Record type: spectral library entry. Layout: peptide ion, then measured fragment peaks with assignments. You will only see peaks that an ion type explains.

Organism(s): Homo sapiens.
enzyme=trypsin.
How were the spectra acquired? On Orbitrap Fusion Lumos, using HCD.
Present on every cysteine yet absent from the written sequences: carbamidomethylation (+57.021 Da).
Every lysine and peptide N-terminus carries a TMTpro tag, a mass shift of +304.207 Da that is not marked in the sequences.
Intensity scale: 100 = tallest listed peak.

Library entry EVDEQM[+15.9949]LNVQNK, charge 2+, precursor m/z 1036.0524
305.214	50	whole tag
406.262	19	a1+
434.257	95	b1+
451.320	89	y1+
505.330	14	a2+
533.325	38	b2+
565.363	83	y2+
648.352	100	b3+
675.409	8	y3-H2O+
676.394	30	y3-NH3+
693.421	88	y3+
749.399	11	a4+
777.394	49	b4+
792.490	45	y4+
877.458	15	a5+
889.505	8	y5-NH3+
905.452	64	b5+
906.532	54	y5+
988.490	31	b6-CH4SO+
1004.053	70	precursor-CH4SO++
1019.615	24	y6+
1020.618	24	y6+ M+1
1027.547	22	precursor-NH3++
1028.041	41	precursor-NH3++ M+1
1052.488	28	b6+
1101.574	23	b7-CH4SO+
1102.654	21	y7-CH4SO+
1103.656	22	y7-CH4SO+ M+1
1165.571	11	b7+
1215.615	32	b8-CH4SO+
1216.618	33	b8-CH4SO+ M+1
1230.711	10	y8-CH4SO+
1231.713	13	y8-CH4SO+ M+1
1279.615	21	b8+
1314.685	30	b9-CH4SO+
1315.687	47	b9-CH4SO+ M+1
1359.752	16	y9-CH4SO+
1360.757	25	y9-CH4SO+ M+1
1378.683	16	b9+
1442.743	12	b10-CH4SO+
1474.781	8	y10-CH4SO+
Estimated confidence: 99%

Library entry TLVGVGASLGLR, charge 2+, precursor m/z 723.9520
158.092	13	y1-NH3+
175.119	67	y1+
305.214	18	whole tag
328.197	23	y3-NH3+
345.224	14	y3+
406.262	66	b1+
519.346	62	b2+
618.415	52	b3+
673.398	31	y7+
675.436	45	b4+
714.947	48	precursor-H2O++
772.466	15	y8+
774.505	36	b5+
829.489	100	y9+
831.525	19	b6+
902.562	26	b7+
928.556	69	y10+
971.584	17	b8-H2O+
989.594	28	b8+
1041.641	77	y11+
1159.701	24	b10+
Estimated confidence: 99%

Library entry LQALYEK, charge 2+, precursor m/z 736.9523
136.076	4	imm(Y)
305.214	40	whole tag
313.186	5	internal QAL
390.304	34	a1+
418.299	100	b1+
451.320	66	y1+
476.250	2	internal QALY
518.363	8	a2+
546.357	77	b2+
562.352	6	y2-H2O+
580.363	54	y2+
589.400	16	a3+
617.395	85	b3+
702.484	13	a4+
727.946	7	precursor-H2O++
728.442	8	precursor-NH3++
730.479	90	b4+
743.426	87	y3+
856.510	54	y4+
865.546	12	a5+
893.542	55	b5+
927.547	51	y5+
994.591	5	a6+
1022.584	55	b6+
1037.596	10	y6-H2O+
1038.580	20	y6-NH3+
1055.605	56	y6+
Estimated confidence: 99%

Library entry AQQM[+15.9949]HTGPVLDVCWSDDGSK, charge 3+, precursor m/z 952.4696
110.071	16	imm(H)
305.215	13	whole tag
376.252	18	b1+
425.240	14	internal PVLD
451.320	32	y1+
458.736	10	b5++
500.254	7	b6-H2O++
504.311	19	b2+
509.259	22	b6++
528.765	13	b7-H2O++
537.771	27	b7++
538.353	19	y2+
595.374	77	y3+
604.373	11	a3+
632.369	25	b3+
635.831	34	b9++
692.373	8	b10++
710.401	37	y4+
715.405	23	b4-CH4SO+
740.880	8	b11-H2O++
741.381	9	b11-H2O++ M+1
749.886	54	b11++
750.388	63	b11++ M+1
779.404	24	b4+
799.421	16	b12++
799.922	18	b12++ M+1
825.428	41	y5+
852.465	21	b5-CH4SO+
870.931	7	b13-NH3++
879.436	7	b13++
912.460	100	y6+
916.464	24	b5+
931.137	7	precursor-CH4SO+++
946.800	12	precursor-NH3+++
1010.535	11	b7-CH4SO+
1017.509	13	b6+
1074.525	10	b7+
1098.538	67	y7+
1241.552	8	y8-NH3+
1258.570	51	y8+
1339.627	9	y9-H2O+
1357.636	27	y9+
1434.770	8	b11-CH4SO+
1472.666	29	y10+
1585.746	22	y11+
1838.882	11	y14+
Estimated confidence: 99%

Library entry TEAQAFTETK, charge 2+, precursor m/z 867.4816
305.214	45	whole tag
378.268	13	a1+
406.262	38	b1+
451.320	66	y1+
507.311	17	a2+
535.305	40	b2+
552.368	72	y2+
606.342	54	b3+
681.410	45	y3+
706.404	17	a4+
734.400	87	b4+
782.458	68	y4+
805.437	100	b5+
858.476	29	precursor-H2O++
929.526	70	y5+
952.504	93	b6+
1000.563	74	y6+
1053.550	37	b7+
1128.620	35	y7+
1182.597	64	b8+
1199.659	31	y8+
1283.640	44	b9+
1328.698	20	y9+
Estimated confidence: 99%